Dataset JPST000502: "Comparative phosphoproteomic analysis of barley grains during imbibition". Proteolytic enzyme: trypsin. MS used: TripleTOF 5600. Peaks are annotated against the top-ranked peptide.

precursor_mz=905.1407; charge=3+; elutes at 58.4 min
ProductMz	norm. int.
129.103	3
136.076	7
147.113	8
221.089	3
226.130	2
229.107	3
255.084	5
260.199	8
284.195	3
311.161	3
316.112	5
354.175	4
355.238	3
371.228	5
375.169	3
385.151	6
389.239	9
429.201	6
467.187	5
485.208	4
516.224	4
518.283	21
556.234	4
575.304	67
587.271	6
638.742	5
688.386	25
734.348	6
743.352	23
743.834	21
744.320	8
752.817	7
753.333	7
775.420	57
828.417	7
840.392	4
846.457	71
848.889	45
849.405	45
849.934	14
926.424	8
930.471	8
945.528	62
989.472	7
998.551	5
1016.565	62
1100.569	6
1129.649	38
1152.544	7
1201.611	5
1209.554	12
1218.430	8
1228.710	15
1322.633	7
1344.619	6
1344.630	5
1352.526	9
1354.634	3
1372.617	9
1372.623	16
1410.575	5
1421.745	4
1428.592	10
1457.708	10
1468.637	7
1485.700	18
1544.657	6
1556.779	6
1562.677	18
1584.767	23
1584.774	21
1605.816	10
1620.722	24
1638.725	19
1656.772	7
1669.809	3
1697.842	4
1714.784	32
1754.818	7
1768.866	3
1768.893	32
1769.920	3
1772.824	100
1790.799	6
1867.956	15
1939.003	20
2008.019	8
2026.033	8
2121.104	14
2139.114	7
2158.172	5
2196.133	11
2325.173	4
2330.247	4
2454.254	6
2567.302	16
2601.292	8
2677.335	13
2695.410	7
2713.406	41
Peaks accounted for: 129.103 is y1-H2O+; 136.076 is imm. Y; 147.113 is y1+; 221.089 is b2+; 260.199 is y2+; 284.195 is internal VLA; 316.112 is internal GEE; 371.228 is y3-H2O+; 389.239 is y3+; 429.201 is internal LGEE; 467.187 is b4-H2O+; 485.208 is b4+; 518.283 is y4+; 556.234 is b5+; 575.304 is y5+; 688.386 is y6+; 734.348 is b13-H2O++; 743.352 is b13++; 775.420 is y7+; 846.457 is y8+; 945.528 is y9+; 998.551 is y10-H2O+; 1016.565 is y10+; 1129.649 is y11+; 1152.544 is b10+; 1209.554 is b11+; 1228.710 is y12+; 1344.619 is a12+; 1372.617 is b12+; 1457.708 is a13+; 1485.700 is b13+; 1556.779 is a14+; 1584.767 is b14+; 1697.842 is b15+; 1768.893 is b16+; 1867.956 is b17+; 1939.003 is b18+; 2008.019 is b19-H2O+; 2026.033 is b19+; 2121.104 is b20-H2O+; 2139.114 is b20+; 2158.172 is y20+; 2196.133 is b21+; 2325.173 is b22+; 2330.247 is y22+; 2567.302 is b24+; 2713.406 is precursor+
Hits:
1) YGYTAVDRPEGYLVLAVASLGEEIK [0.99]
Formula: C124H193N29O39
Precursor mass error: -0.3 ppm
Backbone bonds with an ion: 19 of 24
Order not shown by the fragments: Y1-G2, V6-E10